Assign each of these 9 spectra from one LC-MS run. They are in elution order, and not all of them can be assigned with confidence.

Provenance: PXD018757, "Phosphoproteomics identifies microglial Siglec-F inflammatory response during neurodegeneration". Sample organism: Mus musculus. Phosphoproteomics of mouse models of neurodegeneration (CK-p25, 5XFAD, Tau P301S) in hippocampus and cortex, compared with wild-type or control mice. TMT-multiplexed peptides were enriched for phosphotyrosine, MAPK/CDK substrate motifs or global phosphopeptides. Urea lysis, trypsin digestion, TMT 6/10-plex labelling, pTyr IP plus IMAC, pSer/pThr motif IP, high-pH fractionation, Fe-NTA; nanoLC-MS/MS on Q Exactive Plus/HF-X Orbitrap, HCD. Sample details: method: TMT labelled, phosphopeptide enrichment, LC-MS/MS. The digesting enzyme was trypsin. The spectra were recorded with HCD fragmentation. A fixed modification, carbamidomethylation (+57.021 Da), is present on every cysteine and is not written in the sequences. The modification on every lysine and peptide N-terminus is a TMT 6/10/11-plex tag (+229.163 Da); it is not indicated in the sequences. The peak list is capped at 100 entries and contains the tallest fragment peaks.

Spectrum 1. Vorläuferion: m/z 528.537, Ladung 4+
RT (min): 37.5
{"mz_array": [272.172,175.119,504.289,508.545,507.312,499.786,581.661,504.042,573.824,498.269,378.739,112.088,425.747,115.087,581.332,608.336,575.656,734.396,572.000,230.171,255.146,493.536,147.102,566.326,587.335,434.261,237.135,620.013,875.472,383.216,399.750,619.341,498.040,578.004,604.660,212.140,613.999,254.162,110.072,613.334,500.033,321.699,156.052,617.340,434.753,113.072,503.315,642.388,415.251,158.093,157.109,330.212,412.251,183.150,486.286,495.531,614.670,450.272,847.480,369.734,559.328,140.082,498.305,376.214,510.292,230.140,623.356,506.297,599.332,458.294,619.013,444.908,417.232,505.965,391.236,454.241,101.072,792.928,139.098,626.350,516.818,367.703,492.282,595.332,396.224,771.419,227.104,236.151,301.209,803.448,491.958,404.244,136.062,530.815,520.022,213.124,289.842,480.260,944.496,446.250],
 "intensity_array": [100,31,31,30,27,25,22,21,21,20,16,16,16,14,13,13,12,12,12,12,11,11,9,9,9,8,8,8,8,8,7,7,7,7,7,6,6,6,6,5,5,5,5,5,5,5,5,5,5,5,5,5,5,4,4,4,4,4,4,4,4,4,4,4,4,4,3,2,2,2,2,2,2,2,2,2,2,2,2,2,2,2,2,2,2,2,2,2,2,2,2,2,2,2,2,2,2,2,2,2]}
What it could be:
- AGGARRS(ph)PLGQPRPEPR, probability 99%
Explained peaks: y1 +R = 175.119, y2 +P = 272.172, y4 +PE = 498.269, y6^2+ +PR = 376.214, y10^2+ = 573.824, b1 +A = 301.209, b3 +GG = 415.251, b4 +A = 486.286, b5 +R = 642.388, b5^2+ = 321.699, b6^2+ +R = 399.750, b11^3+ = 454.241, y1-H2O = 157.109, y1-NH3 = 158.093, y2-H2O = 254.162, y2-NH3 = 255.146, y4-H2O = 480.260, y6-NH3 = 734.396, y6-NH3^2+ = 367.703, y11-H3PO4^2+ = 608.336, b6-NH3^2+ = 391.236, b7-H3PO4^2+ = 434.261, a4 = 458.294, precursor-H3PO4^4+ = 504.042, internal PLGQ = 396.224, imm. Q = 101.072, imm. R-NH3 = 112.088, tag ion = 230.171, precursor-H3PO4^4+ M+1 = 504.289

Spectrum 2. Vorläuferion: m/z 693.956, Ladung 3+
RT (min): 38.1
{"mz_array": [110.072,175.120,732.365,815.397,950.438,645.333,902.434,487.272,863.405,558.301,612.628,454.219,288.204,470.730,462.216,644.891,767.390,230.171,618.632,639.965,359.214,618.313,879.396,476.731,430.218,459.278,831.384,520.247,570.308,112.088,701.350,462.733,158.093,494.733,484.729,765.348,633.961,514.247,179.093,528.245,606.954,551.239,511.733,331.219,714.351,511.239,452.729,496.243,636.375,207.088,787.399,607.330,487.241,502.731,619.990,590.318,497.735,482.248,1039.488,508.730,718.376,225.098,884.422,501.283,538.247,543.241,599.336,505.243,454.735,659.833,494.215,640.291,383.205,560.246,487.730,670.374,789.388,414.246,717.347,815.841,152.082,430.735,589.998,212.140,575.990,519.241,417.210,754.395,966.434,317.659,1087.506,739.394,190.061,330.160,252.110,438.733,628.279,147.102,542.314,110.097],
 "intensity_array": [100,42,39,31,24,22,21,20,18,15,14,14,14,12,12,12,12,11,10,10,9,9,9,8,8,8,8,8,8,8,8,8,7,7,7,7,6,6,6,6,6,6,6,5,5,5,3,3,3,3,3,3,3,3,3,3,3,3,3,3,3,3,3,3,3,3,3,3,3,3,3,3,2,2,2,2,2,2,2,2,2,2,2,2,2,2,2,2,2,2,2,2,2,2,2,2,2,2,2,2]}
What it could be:
- EQMM(ox)NHSM(ox)SSGSGS(ph)LR, probability 75%
- EQMM(ox)NHSM(ox)SSGS(ph)GSLR, probability 20%
Localization is not certain.
Explained peaks under the best match: y1 +R = 175.120, y2 +L = 288.204, b1 +E = 359.214, b2 +Q = 487.272, b3 +M = 618.313, b4 +M(ox) = 765.348, b5 +N = 879.396, b6^2+ +H = 508.730, y1-NH3 = 158.093, y4-H3PO4 = 414.246, y4-H2O = 494.215, y5-H3PO4 = 501.283, y6-H3PO4 = 558.301, y7-H3PO4 = 645.333, y8-H3PO4 = 732.365, y10-H3PO4 = 966.434, b4-CH4SO = 701.350, b5-CH4SO = 815.397, b7-CH4SO = 1039.488, b7-H2O^2+ = 543.241, a1 = 331.219, a2 = 459.278, a3 = 590.318, internal HS-H2O = 207.088, internal HS = 225.098, internal NH = 252.110, imm. H = 110.072, imm. R-NH3 = 112.088, tag ion = 230.171

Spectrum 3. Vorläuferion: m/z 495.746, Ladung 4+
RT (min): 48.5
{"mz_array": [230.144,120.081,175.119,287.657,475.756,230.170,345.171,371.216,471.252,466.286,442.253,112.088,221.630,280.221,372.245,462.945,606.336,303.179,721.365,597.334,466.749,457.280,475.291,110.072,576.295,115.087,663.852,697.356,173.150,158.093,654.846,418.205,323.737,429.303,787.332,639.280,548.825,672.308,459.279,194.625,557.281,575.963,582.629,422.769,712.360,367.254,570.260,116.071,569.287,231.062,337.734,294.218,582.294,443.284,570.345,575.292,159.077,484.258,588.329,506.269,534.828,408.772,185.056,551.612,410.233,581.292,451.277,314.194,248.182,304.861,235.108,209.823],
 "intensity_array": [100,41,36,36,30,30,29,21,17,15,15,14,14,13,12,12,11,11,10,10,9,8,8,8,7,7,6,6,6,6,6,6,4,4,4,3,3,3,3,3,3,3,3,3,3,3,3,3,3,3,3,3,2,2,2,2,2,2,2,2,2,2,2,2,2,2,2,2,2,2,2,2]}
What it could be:
- KSS(ph)TSFDDDAGRR, probability 80%
- KS(ph)STSFDDDAGRR, probability 15%
Localization is not certain.
Explained peaks under the best match: y1 +R = 175.119, y3^2+ +GR = 194.625, y4 +A = 459.279, y4^2+ = 230.144, y5^2+ +D = 287.657, y6^2+ +D = 345.171, y10^2+ = 570.260, b1^2+ +K = 294.218, b2^2+ +S = 337.734, y1-NH3 = 158.093, y2-NH3 = 314.194, y3-NH3 = 371.216, y4-NH3 = 442.253, y4-NH3^2+ = 221.630, y5-NH3 = 557.281, y6-NH3 = 672.308, y7-NH3 = 787.332, b3-H3PO4^2+ = 372.245, b4-H3PO4^2+ = 422.769, b5-H3PO4^2+ = 466.286, b5-H2O^2+ = 506.269, b7-H3PO4^2+ = 597.334, b8-H3PO4^2+ = 654.846, b9-H3PO4^2+ = 712.360, precursor-H3PO4^4+ = 471.252, internal DD = 231.062, internal SF = 235.108, imm. R-NH3 = 112.088, imm. F = 120.081, tag ion = 230.170

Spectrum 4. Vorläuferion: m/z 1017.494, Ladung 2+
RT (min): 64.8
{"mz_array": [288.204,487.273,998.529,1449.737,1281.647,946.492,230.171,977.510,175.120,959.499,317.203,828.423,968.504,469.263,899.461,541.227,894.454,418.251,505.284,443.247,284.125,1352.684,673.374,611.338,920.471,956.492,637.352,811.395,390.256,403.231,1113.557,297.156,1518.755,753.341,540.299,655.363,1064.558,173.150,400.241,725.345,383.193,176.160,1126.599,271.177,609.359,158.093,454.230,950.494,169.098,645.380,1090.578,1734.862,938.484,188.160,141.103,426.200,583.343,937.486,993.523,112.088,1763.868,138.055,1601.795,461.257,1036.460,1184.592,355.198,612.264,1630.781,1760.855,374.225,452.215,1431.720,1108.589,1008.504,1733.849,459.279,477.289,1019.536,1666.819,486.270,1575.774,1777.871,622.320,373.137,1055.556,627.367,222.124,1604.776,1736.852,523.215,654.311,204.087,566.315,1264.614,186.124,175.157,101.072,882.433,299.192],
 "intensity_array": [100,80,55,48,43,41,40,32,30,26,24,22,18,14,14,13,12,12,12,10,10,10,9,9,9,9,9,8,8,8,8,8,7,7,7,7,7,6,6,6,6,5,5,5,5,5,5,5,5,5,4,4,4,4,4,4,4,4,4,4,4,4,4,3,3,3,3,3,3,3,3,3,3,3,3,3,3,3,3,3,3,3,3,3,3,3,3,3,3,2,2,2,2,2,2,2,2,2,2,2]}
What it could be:
- STS(ph)PAPADVAPAQEDLR, probability 99%
Explained peaks: y1 +R = 175.120, y2 +L = 288.204, y3 +D = 403.231, y7 = 828.423, y8 +A = 899.461, y9 +V = 998.529, y10 +D = 1113.557, y11 +A = 1184.592, y12 +P = 1281.647, y13 +A = 1352.684, y14 +P = 1449.737, b1 +S = 317.203, b2 +T = 418.251, b5 +S(ph)PA = 753.341, b8 +PAD = 1036.460, y1-NH3 = 158.093, y2-NH3 = 271.177, y7-NH3 = 811.395, y8-NH3 = 882.433, y12-NH3 = 1264.614, y14-H2O = 1431.720, y15-H3PO4 = 1518.755, b2-H2O = 400.241, b3-H3PO4 = 487.273, b5-H3PO4 = 655.363, b8-H3PO4 = 938.484, b10-H3PO4 = 1108.589, a2 = 390.256, a5 = 725.345, precursor-H3PO4^2+ = 968.504, internal PA-CO = 141.103, internal PA = 169.098, internal PAD = 284.125, internal PAQ = 297.156, internal QED = 373.137, internal PADV = 383.193, internal PAQE = 426.200, internal PAPAD = 452.215, internal PADVA = 454.230, internal PAQED = 541.227, internal PAQEDL = 654.311, imm. Q = 101.072, imm. R-NH3 = 112.088, tag ion = 230.171

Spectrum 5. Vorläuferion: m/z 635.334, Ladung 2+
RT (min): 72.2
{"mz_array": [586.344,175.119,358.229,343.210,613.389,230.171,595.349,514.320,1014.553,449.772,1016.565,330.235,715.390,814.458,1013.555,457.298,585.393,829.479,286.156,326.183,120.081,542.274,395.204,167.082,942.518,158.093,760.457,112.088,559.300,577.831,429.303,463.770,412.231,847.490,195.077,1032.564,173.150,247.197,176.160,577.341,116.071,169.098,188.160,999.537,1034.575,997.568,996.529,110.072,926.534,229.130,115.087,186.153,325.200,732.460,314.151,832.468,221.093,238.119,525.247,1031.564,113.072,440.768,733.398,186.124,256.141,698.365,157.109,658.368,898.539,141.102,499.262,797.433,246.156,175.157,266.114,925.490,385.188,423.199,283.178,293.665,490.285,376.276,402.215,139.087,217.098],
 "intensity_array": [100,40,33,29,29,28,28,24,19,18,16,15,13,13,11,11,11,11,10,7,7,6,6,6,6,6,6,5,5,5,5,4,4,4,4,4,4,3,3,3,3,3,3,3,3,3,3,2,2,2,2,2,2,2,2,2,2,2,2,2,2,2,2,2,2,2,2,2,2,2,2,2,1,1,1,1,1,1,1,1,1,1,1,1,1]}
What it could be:
- QVGVFS(ph)PAR, probability 99%
Explained peaks: y1 +R = 175.119, y2 +A = 246.156, y3 +P = 343.210, b1 +Q = 358.229, b2 +V = 457.298, b3 +G = 514.320, b4 +V = 613.389, b5 +F = 760.457, y1-H2O = 157.109, y1-NH3 = 158.093, y2-NH3 = 229.130, y3-H2O = 325.200, y3-NH3 = 326.183, y4-H3PO4 = 412.231, y5-H3PO4 = 559.300, y6-H3PO4 = 658.368, y7-H3PO4 = 715.390, y8-H3PO4 = 814.458, b6-H3PO4 = 829.479, b7-H3PO4 = 926.534, b8-H3PO4 = 997.568, a1 = 330.235, a2 = 429.303, a4 = 585.393, a5 = 732.460, precursor-H3PO4^2+ = 586.344, internal PA-CO = 141.102, internal PA = 169.098, imm. R-NH3 = 112.088, imm. F = 120.081, tag ion = 230.171

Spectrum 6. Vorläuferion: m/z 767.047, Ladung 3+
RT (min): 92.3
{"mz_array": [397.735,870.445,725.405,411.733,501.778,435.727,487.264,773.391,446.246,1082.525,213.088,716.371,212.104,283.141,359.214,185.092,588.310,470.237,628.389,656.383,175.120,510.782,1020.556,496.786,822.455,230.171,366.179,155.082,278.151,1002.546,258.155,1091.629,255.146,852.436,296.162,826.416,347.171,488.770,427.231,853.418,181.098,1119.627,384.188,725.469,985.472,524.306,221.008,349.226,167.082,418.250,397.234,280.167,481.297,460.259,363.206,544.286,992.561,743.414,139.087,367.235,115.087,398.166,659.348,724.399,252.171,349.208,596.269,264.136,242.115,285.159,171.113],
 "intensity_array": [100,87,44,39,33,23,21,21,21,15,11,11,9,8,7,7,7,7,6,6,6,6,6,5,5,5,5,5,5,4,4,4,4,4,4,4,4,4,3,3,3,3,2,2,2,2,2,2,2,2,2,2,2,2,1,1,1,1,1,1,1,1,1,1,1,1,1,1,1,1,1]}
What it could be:
- ESPLS(ph)PPTVPDPGGATPGSAR, probability 98%
Explained peaks: y1 +R = 175.120, y5 = 487.264, y6 +T = 588.310, y7 +A = 659.348, y8 +G = 716.371, y9 +G = 773.391, y10 +P = 870.445, y10^2+ = 435.727, y11 +D = 985.472, y12 +P = 1082.525, b1 +E = 359.214, b2 +S = 446.246, b4 +PL = 656.383, y5-NH3 = 470.237, y10-H2O = 852.436, y10-NH3 = 853.418, b5-H3PO4 = 725.405, b6-H3PO4 = 822.455, b8-H3PO4 = 1020.556, b9-H3PO4 = 1119.627, a2 = 418.250, a4 = 628.389, internal PG = 155.082, internal SP-H2O = 167.082, internal SP = 185.092, internal PGG = 212.104, internal PD = 213.088, internal PGS = 242.115, internal PPT-H2O = 278.151, internal PGGA = 283.141, internal PPT = 296.162, internal PGGAT = 384.188, tag ion = 230.171

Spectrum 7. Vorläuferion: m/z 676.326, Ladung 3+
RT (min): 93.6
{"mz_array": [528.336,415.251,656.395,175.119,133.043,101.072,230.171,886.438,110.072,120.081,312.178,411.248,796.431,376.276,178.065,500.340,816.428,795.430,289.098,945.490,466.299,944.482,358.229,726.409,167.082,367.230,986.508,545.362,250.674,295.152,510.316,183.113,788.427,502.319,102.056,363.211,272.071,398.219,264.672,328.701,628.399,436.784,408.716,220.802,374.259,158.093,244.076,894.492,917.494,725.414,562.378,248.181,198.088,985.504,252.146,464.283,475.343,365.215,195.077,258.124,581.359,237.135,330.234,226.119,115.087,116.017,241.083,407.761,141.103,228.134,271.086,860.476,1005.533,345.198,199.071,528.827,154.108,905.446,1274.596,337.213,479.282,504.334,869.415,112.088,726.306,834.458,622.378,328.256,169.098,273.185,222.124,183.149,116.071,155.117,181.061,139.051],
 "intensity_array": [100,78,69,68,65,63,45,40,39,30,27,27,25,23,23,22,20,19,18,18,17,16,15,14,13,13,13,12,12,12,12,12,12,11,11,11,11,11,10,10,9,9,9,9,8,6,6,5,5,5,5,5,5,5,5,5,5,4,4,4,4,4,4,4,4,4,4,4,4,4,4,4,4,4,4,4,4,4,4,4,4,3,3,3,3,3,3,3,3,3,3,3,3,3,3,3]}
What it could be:
- QGLQCQVCS(ph)FVVHR, probability 99%
Explained peaks: y1 +R = 175.119, y2 +H = 312.178, y3 +V = 411.248, y4 +V = 510.316, b1 +Q = 358.229, b2 +G = 415.251, b3 +L = 528.336, b4 +Q = 656.395, b5 +C = 816.428, b6 +Q = 944.482, y1-NH3 = 158.093, y2-NH3 = 295.152, y6-H3PO4 = 726.409, y7-H3PO4 = 886.438, y8-H3PO4 = 985.504, a1 = 330.234, a3 = 500.340, a4 = 628.399, a5 = 788.427, internal QV = 228.134, internal VH = 237.135, internal QC = 289.098, imm. Q = 101.072, imm. H = 110.072, imm. R-NH3 = 112.088, imm. F = 120.081, imm. C(cam) = 133.043, tag ion = 230.171, b6 M+1 = 945.490

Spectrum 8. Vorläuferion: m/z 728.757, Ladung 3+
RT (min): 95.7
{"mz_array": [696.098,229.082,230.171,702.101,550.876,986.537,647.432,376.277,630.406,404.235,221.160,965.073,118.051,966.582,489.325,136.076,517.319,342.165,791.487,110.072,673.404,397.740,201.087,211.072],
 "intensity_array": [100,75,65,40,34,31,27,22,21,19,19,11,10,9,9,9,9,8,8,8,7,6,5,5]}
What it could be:
- SSILIKPSES(ph)VEK, probability 85%
- SSILIKPS(ph)ESVEK, probability 15%
Localization is not certain.
Explained peaks under the best match: y1 +K = 376.277, b2 +SS = 404.235, b3 +I = 517.319, b4 +L = 630.406, b6^2+ +IK = 550.876, y4-H3PO4 = 673.404, y7-H3PO4 = 986.537, b11-H3PO4^2+ = 791.487, a3 = 489.325, precursor-H3PO4^3+ = 696.098, tag ion = 230.171

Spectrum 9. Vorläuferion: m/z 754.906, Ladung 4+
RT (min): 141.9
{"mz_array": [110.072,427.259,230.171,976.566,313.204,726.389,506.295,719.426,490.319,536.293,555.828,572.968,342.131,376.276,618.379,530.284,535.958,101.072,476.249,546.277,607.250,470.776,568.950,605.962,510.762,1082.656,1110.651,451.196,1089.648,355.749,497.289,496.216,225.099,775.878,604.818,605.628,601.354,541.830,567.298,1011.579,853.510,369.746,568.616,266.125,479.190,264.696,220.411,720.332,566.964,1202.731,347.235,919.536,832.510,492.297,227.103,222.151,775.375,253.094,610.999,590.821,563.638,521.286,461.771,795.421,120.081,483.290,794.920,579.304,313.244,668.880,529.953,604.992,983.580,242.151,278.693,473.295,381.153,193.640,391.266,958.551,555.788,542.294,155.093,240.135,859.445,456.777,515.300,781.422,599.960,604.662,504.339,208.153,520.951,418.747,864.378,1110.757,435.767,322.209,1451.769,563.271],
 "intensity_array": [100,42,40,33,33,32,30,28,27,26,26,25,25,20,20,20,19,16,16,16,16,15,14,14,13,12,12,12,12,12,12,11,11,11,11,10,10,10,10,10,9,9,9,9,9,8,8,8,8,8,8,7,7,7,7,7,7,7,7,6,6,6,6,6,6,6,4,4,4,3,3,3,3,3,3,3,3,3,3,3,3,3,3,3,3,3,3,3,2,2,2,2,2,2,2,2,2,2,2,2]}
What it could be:
- RGLS(ph)LDSAVPEDHQLLGSLTQNK, probability 99%
Explained peaks: y1 +K = 376.276, y2 +N = 490.319, y3 +Q = 618.379, y4 +T = 719.426, y5 +L = 832.510, y6 +S = 919.536, y7 +G = 976.566, y8 +L = 1089.648, y9 +L = 1202.731, b1^2+ +R = 193.640, b2^2+ +G = 222.151, b3^2+ +L = 278.693, b6^2+ +S(ph)LD = 476.249, b9^2+ +SAV = 604.818, b12^2+ +PED = 775.375, b14^3+ +HQ = 605.628, y2-NH3 = 473.295, y3-NH3 = 601.354, y7-H2O = 958.551, b4-H3PO4^2+ = 313.204, b5-H3PO4^2+ = 369.746, b6-H3PO4 = 853.510, b6-H3PO4^2+ = 427.259, b7-H3PO4^2+ = 470.776, b7-H2O^2+ = 510.762, b8-H3PO4 = 1011.579, b8-H3PO4^2+ = 506.295, b8-H2O^2+ = 546.277, b9-H3PO4 = 1110.651, b9-H3PO4^2+ = 555.828, b11-H3PO4^2+ = 668.880, b12-H3PO4 = 1451.769, b12-H3PO4^2+ = 726.389, b13-H3PO4^2+ = 794.920, internal DH-CO = 225.099, internal PE = 227.103, internal QL = 242.151, internal DH = 253.094, internal HQ = 266.125, internal PED = 342.131, internal DHQ = 381.153, internal GLS(ph)L = 451.196, internal PEDH = 479.190, internal HQLL = 492.297, internal PEDHQ = 607.250, internal PEDHQL = 720.332, imm. Q = 101.072, imm. H = 110.072, tag ion = 230.171, b14^3+ M+1 = 605.962, b12^2+ M+1 = 775.878, b13-H3PO4^2+ M+1 = 795.421